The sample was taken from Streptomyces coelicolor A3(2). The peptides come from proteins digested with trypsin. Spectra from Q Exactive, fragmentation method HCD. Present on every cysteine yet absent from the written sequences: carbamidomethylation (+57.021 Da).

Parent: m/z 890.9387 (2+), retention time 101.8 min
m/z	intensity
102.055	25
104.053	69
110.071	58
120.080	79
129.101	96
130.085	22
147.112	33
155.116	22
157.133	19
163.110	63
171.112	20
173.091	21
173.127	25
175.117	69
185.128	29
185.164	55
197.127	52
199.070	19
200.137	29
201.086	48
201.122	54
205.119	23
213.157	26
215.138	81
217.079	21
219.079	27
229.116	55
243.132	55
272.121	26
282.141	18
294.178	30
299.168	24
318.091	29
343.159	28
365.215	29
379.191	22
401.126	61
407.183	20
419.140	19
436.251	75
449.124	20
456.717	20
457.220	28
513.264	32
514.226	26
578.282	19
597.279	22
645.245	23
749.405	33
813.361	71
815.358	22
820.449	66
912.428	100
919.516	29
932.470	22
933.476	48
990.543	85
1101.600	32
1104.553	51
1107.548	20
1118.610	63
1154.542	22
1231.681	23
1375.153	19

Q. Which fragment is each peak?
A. 129.10 y1-H2O+, 990.54 y10+, 120.08 F immonium, 436.25 y4+, 104.05 M immonium, 820.45 y8+, 1118.61 y11+, 147.11 y1+, 749.41 y7+, 294.18 y2+, 365.22 y3+, 318.09 int(SDD), 919.52 y9+, 219.08 b2+, 272.12 int(AEA), 102.06 E immonium, 299.17 int(QAV), 645.25 b6-H2O+, 130.09 y1-NH3+, 449.12 b4+, 419.14 int(SDDT)

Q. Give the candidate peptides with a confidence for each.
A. MSDDTLQAVAEAIAAFK
Match probability: 99%

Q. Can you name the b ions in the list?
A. b2 and b4.